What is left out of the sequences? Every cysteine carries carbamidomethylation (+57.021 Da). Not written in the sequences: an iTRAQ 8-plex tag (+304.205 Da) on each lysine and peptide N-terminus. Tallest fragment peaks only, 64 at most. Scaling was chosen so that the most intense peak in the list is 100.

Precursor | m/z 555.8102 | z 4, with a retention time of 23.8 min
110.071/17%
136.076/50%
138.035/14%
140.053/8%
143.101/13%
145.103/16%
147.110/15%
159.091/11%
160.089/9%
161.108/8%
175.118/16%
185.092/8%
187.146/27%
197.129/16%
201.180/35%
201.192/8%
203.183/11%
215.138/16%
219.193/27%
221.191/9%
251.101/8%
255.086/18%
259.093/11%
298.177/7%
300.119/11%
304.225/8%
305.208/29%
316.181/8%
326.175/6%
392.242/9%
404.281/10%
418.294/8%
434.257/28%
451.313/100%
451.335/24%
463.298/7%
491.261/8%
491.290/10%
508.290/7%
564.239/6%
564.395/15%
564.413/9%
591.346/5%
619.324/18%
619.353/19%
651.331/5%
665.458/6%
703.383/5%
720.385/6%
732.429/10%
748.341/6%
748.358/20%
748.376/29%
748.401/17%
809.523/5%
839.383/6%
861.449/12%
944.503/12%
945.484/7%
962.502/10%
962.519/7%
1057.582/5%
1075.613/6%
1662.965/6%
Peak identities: 136.076 immonium Y; 305.208 intact tag; 434.257 b1; 451.313 y1; 564.395 y2; 591.346 a3; 619.324 b3; 665.458 y3; 748.376 b4; 861.449 b5; 944.503 b6-H2O; 945.484 b6-NH3; 962.502 b6; 1057.582 b7-H2O; 1075.613 b7
Best candidate: EGQEITITTDYTIK, 99%
Modifications: only the fixed ones
Molecular formula: C84[13C]14H162N22[15N]2O33
Theoretical neutral mass: 2219.2147 Da
Precursor error: -1.3 ppm
Backbone bonds with an ion: 9 of 13
Measured neutral mass: 2219.212 Da

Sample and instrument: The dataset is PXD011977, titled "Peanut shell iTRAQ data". Sample species: Arachis hypogaea. enzyme=trypsin. Measurements were performed with TripleTOF 5600 as the instrument.